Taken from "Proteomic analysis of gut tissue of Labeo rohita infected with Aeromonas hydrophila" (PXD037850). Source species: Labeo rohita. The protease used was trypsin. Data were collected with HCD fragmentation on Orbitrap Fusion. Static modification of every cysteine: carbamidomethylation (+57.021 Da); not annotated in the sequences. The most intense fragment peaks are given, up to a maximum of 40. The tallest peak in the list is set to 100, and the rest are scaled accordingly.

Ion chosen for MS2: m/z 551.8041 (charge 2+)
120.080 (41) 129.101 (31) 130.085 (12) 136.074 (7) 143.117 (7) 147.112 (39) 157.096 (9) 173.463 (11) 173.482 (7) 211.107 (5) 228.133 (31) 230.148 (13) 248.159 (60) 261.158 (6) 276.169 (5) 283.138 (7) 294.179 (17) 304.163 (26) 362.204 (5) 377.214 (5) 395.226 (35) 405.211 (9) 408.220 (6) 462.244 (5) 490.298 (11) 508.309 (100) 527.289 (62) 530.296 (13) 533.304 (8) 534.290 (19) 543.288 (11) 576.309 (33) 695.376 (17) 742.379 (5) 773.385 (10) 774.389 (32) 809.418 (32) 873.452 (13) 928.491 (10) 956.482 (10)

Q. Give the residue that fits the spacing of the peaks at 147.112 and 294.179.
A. The gap amounts to 147.067; the matching residue is phenylalanine (F) at residue mass 147.068.

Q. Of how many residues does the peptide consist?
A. Length: 9 residues.

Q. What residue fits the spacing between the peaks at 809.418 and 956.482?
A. The observed gap, 147.064, agrees with the residue mass of phenylalanine (F), 147.068.

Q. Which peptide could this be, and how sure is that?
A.
1) [Carbamyl]-LRVDPANFK 0.85

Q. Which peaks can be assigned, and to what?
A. [(120.080, "imm. F"), (129.101, "a1"), (130.085, "y1-NH3"), (147.112, "y1"), (157.096, "b1"), (276.169, "y2-H2O"), (283.138, "int. PAN"), (294.179, "y2"), (304.163, "b5-NH3++"), (405.211, "b7++"), (408.220, "y3"), (527.289, "b4"), (543.288, "precursor-NH3++"), (576.309, "y5"), (695.376, "b6"), (773.385, "y7-NH3"), (809.418, "b7"), (928.491, "y8-H2O"), (956.482, "b8")]

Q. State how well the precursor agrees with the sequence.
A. That is an error of +0.5 ppm, since the calculated m/z is 551.8038.

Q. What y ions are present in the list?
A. y1, y2, y3 and y5.